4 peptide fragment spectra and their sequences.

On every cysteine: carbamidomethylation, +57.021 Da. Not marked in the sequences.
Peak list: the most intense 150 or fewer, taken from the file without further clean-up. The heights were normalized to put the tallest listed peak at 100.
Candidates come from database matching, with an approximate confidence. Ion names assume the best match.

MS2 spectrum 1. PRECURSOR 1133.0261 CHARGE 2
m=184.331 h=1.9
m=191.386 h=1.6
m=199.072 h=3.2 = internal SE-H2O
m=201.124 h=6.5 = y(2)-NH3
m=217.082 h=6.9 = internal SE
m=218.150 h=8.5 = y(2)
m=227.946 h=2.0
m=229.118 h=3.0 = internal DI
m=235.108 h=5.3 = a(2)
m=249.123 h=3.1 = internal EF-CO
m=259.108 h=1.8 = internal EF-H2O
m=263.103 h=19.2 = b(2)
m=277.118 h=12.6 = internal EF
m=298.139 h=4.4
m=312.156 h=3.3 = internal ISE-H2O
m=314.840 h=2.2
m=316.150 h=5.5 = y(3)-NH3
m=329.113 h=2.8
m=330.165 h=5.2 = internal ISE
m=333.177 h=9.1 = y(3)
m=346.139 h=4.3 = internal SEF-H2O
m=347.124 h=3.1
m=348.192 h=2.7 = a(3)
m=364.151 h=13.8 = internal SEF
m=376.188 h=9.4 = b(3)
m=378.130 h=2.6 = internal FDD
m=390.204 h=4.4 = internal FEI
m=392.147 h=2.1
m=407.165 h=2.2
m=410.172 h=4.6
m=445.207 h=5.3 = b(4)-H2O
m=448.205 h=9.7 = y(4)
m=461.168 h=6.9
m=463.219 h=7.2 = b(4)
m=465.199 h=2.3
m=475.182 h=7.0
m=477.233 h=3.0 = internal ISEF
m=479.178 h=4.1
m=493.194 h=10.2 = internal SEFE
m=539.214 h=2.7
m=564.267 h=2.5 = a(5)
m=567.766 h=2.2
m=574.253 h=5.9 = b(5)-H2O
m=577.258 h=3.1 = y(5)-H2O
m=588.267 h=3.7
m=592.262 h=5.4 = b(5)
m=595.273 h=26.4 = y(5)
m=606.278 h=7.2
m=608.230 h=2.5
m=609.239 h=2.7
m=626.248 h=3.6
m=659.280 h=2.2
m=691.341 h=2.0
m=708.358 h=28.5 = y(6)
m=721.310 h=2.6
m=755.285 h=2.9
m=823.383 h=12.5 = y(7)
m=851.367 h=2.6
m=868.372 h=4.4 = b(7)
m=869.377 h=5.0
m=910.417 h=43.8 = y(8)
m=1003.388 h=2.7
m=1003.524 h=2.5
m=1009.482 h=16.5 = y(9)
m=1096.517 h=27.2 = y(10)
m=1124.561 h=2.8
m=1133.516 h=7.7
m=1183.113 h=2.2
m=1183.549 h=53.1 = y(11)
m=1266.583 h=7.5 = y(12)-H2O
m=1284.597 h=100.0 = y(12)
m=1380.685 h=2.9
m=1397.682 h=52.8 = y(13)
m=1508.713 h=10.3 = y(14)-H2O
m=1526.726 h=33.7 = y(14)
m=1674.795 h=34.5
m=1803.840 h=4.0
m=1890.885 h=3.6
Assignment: FDISEFEITSSVSDLFDDAK - almost certain, 99%

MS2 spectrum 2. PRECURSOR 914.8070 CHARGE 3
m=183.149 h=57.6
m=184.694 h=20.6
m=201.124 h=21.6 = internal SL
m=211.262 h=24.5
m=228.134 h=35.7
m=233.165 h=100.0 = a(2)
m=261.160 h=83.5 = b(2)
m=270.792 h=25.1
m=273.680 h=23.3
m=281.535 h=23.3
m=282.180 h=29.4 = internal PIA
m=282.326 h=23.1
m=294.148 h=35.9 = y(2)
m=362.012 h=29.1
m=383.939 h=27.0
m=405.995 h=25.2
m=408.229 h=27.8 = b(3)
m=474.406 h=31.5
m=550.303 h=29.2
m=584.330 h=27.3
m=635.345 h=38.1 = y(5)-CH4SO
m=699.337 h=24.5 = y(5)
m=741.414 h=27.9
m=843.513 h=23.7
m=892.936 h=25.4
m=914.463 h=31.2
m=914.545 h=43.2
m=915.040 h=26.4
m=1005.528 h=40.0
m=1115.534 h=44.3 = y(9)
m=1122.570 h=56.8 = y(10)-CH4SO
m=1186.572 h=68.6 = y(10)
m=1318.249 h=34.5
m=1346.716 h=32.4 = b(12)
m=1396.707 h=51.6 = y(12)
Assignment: FIFPATSLLQNNPIATSEVYELM[Oxidation]K - highly likely, 90%

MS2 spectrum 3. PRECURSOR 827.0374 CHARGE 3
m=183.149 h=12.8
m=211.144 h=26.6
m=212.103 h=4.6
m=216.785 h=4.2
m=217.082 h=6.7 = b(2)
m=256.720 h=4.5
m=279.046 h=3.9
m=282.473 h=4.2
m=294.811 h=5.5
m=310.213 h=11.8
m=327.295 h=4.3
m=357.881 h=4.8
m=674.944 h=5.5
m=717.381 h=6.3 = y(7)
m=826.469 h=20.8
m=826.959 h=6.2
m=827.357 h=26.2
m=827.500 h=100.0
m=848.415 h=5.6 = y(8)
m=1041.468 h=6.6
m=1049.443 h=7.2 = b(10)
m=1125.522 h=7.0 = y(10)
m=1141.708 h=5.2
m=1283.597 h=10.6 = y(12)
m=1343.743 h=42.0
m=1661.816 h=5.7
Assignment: TDEGGEAEFIFGTYNMIDAAAEK - highly likely, 90%

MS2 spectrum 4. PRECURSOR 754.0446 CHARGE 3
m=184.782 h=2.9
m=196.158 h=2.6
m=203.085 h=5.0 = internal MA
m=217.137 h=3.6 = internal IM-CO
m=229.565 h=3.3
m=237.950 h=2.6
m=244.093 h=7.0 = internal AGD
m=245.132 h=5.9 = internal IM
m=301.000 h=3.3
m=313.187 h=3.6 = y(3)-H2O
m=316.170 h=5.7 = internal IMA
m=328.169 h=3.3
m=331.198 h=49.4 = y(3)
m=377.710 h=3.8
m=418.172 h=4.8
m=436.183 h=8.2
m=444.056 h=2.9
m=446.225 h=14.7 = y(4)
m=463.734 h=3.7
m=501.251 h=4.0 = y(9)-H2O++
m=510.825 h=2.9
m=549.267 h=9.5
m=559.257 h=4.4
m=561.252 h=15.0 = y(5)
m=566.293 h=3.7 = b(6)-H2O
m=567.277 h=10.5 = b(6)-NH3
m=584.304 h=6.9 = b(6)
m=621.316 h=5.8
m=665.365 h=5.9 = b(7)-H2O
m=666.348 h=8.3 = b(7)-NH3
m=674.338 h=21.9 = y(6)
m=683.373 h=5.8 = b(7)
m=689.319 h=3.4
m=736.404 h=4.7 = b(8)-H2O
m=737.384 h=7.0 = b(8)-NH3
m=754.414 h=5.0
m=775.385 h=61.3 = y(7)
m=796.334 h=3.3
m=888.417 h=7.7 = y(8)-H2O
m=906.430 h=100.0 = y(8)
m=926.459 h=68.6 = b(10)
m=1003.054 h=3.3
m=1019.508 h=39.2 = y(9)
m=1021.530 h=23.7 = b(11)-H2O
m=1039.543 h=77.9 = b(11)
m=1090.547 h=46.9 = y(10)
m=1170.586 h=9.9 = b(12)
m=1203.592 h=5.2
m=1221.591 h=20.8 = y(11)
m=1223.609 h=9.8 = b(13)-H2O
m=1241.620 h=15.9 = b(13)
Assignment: QPGSTIVAGDIMAIMTLDDPSK - almost certain, 99%

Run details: Taxon: Saccharomyces cerevisiae. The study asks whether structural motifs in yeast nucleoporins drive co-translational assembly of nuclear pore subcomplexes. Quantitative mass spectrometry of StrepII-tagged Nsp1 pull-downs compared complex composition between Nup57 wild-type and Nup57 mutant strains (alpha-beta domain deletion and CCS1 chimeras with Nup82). Peptides were produced with trypsin as the protease. These spectra were measured on Orbitrap Fusion Lumos. Fragment m/z values are singly charged equivalents where a charge could be assigned, and as recorded otherwise.